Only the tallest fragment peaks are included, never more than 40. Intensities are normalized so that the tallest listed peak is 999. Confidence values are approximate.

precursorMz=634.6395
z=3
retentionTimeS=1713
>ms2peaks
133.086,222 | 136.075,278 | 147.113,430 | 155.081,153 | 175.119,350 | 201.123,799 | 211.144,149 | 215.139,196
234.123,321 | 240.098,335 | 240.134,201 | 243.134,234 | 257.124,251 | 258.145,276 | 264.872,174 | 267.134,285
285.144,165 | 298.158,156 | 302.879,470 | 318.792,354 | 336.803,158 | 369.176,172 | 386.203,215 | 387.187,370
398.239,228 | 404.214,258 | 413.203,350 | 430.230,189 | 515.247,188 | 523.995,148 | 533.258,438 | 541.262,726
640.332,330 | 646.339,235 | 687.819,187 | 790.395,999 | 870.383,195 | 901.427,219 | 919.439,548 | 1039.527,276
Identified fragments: 147.113 (y1), 404.214 (y3), 533.258 (y4), 267.134 (y4^2), 646.339 (y5), 790.395 (y7), 919.439 (y8), 285.144 (b2), 413.203 (b3), 541.262 (b4), 640.332 (b5), 870.383 (b7), 258.145 (y2-H2O), 386.203 (y3-H2O), 387.187 (y3-NH3), 515.247 (y4-H2O), 901.427 (y8-H2O), 201.123 (internal-SL), 215.139 (internal-LE-CO), 243.134 (internal-LE), 257.124 (internal-QQ)
Best hit: (+42.01)-LEQQVDDLEGSLEQEK, probability 85%
Mods: acetylation on the N-terminus
Monoisotopic mass: 1900.8902 Da
Intensity explained: 63%
Stretches of unproven order: L1-E2, G10-S11, Q14-E15

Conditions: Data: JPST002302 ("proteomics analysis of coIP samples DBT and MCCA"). Material from Mus musculus was analysed. Sample details: genotype: wild type; treatment: IgG control pull-down. For digestion, trypsin was used. Setup: Q Exactive, HCD.